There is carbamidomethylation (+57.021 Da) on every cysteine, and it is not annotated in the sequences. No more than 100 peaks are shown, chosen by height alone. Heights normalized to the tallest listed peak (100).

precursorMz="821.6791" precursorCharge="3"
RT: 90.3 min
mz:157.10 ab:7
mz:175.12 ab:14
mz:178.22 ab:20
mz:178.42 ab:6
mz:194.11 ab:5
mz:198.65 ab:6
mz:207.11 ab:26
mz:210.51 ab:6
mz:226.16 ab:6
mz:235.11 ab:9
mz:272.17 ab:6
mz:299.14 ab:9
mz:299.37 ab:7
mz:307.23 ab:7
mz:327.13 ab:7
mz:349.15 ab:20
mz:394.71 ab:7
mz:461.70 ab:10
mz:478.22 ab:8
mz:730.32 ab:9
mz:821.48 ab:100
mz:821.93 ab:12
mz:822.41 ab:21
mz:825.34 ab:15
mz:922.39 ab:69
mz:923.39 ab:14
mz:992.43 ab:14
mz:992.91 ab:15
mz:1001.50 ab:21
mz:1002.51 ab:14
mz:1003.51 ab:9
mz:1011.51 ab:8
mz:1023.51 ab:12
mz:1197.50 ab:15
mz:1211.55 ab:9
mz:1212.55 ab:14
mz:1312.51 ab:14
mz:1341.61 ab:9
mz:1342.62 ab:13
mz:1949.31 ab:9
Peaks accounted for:
y8	922.39
a2	207.11
b3	349.15
y11	1197.50
y7	825.34
y1	175.12
y8 isotope	923.39
y12	1312.51
y18^2+	992.43
y8^2+	461.70
b2	235.11
y4	478.22
Putative peptide: SFNMPSLDKMDGSMPSEMESSR
Reliability: 90%
PTMs: none | Chemical formula: C99H159N27O38S4 | Mass error: -2.7 ppm | Share of listed intensity explained: 38% | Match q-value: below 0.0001 | Observed mass: 2462.015 Da | Residues the ladder does not order: S1-F2, P5-M10, G12-M14, S16-M18, E19-S21

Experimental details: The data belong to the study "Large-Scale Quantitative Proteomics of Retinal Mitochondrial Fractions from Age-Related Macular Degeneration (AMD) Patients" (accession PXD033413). The sample was prepared from Homo sapiens. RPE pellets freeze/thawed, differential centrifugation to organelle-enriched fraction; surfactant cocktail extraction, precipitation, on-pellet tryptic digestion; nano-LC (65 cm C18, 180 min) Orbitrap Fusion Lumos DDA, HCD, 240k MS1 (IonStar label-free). Experimental condition: material: retinal pigment epithelium, organelle-enriched fraction; clinical group: early AMD (Minnesota Grading System stage 2). Proteolytic enzyme: trypsin. Run on Orbitrap Fusion Lumos.